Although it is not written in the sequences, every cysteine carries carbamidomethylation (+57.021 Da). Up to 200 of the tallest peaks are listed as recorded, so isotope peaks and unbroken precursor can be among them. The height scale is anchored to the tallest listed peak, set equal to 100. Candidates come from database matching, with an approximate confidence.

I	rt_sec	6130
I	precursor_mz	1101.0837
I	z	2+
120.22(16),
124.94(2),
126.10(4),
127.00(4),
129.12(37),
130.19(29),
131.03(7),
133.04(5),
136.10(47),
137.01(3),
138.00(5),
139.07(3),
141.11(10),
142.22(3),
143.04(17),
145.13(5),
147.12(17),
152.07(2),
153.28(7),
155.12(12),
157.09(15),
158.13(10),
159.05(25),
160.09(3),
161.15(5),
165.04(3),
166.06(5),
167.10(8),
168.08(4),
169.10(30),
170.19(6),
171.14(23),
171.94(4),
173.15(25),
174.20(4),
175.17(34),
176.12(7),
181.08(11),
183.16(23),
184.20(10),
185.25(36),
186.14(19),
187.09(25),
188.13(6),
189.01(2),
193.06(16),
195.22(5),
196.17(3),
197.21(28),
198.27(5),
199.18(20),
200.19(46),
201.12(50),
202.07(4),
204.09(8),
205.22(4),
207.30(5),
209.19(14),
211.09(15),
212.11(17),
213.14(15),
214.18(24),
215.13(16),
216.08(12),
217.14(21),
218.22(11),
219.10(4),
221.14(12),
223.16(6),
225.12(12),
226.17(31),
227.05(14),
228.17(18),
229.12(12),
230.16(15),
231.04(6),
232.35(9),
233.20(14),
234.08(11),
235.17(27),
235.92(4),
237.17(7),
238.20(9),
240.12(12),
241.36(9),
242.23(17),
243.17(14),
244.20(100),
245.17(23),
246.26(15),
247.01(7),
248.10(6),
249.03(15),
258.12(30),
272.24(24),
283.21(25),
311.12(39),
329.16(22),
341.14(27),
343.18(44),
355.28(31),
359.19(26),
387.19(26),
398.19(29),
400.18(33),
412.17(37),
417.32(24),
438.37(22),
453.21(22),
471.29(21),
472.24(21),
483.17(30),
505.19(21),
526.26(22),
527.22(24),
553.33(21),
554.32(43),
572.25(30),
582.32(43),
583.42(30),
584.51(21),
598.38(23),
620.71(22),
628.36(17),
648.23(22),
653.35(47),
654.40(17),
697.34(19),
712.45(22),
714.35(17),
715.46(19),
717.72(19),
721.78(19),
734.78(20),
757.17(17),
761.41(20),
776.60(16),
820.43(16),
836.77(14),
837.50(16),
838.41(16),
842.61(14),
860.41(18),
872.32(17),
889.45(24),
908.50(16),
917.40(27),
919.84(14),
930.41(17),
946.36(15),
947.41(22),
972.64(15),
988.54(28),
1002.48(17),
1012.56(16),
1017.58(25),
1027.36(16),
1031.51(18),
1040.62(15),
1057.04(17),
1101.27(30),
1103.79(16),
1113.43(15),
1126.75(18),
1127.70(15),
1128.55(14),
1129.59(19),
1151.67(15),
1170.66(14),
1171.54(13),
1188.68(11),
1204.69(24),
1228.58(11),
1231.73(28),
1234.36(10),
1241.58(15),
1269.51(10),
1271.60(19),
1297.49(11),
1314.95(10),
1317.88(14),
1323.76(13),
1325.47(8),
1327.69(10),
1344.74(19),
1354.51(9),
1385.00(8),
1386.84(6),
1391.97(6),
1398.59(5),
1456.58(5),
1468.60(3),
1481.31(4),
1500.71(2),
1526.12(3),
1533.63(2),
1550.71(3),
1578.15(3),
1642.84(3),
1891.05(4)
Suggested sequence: AAAEGATVWIQDYQLQLVPK (secure, 99%)
PTMs: none | Backbone bonds with an ion: 11 of 19 | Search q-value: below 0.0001 | Observed mass: 2200.153 Da
Assignments: 124.94 = b2-H2O; 129.12 = y1-H2O; 136.10 = immonium Y; 143.04 = b2; 147.12 = y1; 159.05 = immonium W; 214.18 = b3; 226.17 = y2-H2O; 244.20 = y2; 343.18 = b4 or y3; 400.18 = b5; 453.21 = b6-H2O; 471.29 = b6; 554.32 = b7-H2O; 572.25 = b7; 653.35 = b8-H2O; 654.40 = b8-H2O isotope; 697.34 = y6; 988.54 = y8; 1231.73 = y10; 1327.69 = y11-NH3; 1344.74 = y11

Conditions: Sample from Mycolicibacterium smegmatis. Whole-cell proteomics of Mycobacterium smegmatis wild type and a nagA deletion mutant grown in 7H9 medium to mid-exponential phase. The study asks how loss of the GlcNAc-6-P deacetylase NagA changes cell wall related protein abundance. The sample: material: whole cells; medium: Middlebrook 7H9; time: mid-exponential phase (OD600 0.8); genotype: nagA deletion mutant. Protease for the digest: trypsin. Note that the instrument was Orbitrap Fusion. Fragment masses are of low resolution, good to about 0.5 m/z.